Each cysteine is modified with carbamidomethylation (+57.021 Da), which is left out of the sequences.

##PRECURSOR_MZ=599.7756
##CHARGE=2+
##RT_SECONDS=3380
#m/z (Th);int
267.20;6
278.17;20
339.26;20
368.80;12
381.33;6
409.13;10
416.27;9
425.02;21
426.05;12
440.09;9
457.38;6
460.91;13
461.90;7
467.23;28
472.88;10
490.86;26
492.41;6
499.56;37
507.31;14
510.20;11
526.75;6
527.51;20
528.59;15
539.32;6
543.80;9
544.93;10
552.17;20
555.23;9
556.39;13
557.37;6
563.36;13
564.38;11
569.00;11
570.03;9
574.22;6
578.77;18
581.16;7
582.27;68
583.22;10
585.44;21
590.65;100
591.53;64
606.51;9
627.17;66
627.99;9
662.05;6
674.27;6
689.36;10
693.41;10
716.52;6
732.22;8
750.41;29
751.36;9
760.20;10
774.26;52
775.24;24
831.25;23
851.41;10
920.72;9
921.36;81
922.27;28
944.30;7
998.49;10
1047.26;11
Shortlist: {"YNFFCQGTR(+6)": "confident, 99%"}
Modifications: a heavy SILAC label on R9; Elemental formula: C47[13C]6H73N15O15S; Calculated mass: 1197.5333 Da; Precursor mass error: +2.8 ppm; From protein: Very long chain fatty acid elongase 5 (Elovl5, Q8BHI7); Location: 92-100
Peaks accounted for: {"278.17": "b2+", "339.26": "y3+", "425.02": "b3+", "467.23": "y4+", "555.23": "b4-NH3+", "590.65": "precursor-H2O++", "627.17": "y5+", "627.99": "y5+ M+1", "732.22": "b5+", "774.26": "y6+", "775.24": "y6+ M+1", "921.36": "y7+", "922.27": "y7+ M+1"}

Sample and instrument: The sample comes from Mus musculus. TtT/GF cells SILAC-labelled (light Arg/Lys vs 13C6 Arg/Lys); vehicle (light) mixed with TGFβ or SB431542 (heavy) samples; proteins fractionated into about 24 fractions; LC-MS/MS on LTQ Orbitrap. Sample conditions: strain: TtT/GF; material: cultured cells; silac mix: vehicle (light) and SB431542 TGFβ receptor I inhibitor (heavy); fraction: fraction 22. The digestion used trypsin. The data come from LTQ Orbitrap. Fragments were measured at unit resolution, so match them within 0.5 m/z.